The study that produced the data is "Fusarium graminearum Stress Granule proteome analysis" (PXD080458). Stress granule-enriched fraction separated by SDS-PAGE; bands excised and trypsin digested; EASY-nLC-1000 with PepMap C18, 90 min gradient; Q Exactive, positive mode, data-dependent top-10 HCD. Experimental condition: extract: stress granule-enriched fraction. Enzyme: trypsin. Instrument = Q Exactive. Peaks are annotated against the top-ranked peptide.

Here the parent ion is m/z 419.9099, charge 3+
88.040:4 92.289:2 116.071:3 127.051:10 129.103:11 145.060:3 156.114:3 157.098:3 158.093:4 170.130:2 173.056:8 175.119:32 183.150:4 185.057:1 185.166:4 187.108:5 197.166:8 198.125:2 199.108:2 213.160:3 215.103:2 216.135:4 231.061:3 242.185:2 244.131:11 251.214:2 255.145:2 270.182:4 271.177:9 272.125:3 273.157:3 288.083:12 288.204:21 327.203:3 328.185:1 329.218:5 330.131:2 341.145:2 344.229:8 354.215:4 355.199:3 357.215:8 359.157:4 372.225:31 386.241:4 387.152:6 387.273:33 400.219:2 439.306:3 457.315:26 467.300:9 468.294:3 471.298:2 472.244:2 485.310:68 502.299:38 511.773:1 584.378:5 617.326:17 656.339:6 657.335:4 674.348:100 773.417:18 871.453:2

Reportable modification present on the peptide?
Nope.

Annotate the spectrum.
175.119 -> y1, 288.204 -> y2, 387.273 -> y3, 502.299 -> y4, 617.326 -> y5, 674.348 -> y6, 773.417 -> y7, 216.135 -> b2, 273.157 -> b3, 372.225 -> b4, 485.310 -> b5, 584.378 -> b6, 871.453 -> b9, 158.093 -> y1-NH3, 271.177 -> y2-NH3, 656.339 -> y6-H2O, 198.125 -> b2-H2O, 199.108 -> b2-NH3, 255.145 -> b3-H2O, 354.215 -> b4-H2O, 355.199 -> b4-NH3, 467.300 -> b5-H2O, 344.229 -> a4, 457.315 -> a5, 127.051 -> SG-H2O internal, 129.103 -> GV-CO internal, 145.060 -> SG internal, 157.098 -> GV internal, 173.056 -> GD internal, 185.166 -> VI-CO internal, 187.108 -> DV-CO internal, 213.160 -> VI internal, 215.103 -> DV internal, 231.061 -> DD internal, 244.131 -> SGV internal, 270.182 -> GVI internal, 272.125 -> VGD internal, 288.083 -> GDD internal, 328.185 -> DVL internal, 330.131 -> DDV internal, 357.215 -> SGVI internal, 387.152 -> VGDD internal, 88.040 -> imm. D

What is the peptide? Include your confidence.
KSGVIVGDDVLR (prob. 99%)

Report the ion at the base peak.
The ion y6 gives the peak at m/z 674.348; it corresponds to the last 6 residues (GDDVLR), charge 1+.